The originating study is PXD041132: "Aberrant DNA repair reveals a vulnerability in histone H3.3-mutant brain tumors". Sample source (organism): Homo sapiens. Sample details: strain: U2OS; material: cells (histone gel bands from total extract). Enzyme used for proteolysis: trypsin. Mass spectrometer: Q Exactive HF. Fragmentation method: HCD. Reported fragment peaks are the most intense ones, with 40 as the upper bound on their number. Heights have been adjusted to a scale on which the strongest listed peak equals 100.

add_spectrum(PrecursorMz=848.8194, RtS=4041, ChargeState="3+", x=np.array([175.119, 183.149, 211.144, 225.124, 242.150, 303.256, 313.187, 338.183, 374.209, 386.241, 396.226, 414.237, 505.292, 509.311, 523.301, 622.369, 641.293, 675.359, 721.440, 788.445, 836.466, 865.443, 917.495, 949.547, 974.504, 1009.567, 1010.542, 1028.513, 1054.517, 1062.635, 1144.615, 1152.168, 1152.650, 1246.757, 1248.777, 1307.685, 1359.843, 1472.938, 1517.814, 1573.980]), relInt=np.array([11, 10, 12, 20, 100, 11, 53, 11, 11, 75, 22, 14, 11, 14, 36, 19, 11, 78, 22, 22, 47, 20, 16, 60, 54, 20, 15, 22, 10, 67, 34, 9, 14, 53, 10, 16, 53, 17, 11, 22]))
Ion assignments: 225.124 (b2-17), 242.150 (b2), 313.187 (b3), 386.241 (y4), 396.226 (b4-18), 414.237 (b4), 509.311 (b5-18), 523.301 (y5), 622.369 (y6), 721.440 (y7), 836.466 (y8), 949.547 (y9), 1009.567 (y19^2+), 1054.517 (b11-18), 1062.635 (y10), 1152.168 (y22^2+), 1246.757 (y11), 1359.843 (y12), 1472.938 (y13), 1573.980 (y14)
Possible sequences: {"GK[Propionyl]ATISNDGATILK[Propionyl]LLDVVHPAAK": "very likely, 90%"}
Monoisotopic mass: 2543.4323 Da
Precursor error: +1.6 ppm
Matched intensity: 65%
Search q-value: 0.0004
Protein match: T-complex protein 1 subunit eta (CCT7, Q99832)
Residues: 54-77
Species: Homo sapiens
Neutral mass: 2543.436 Da
Order not fixed by the main ion series: G1-K2, S6-A10, P21-K24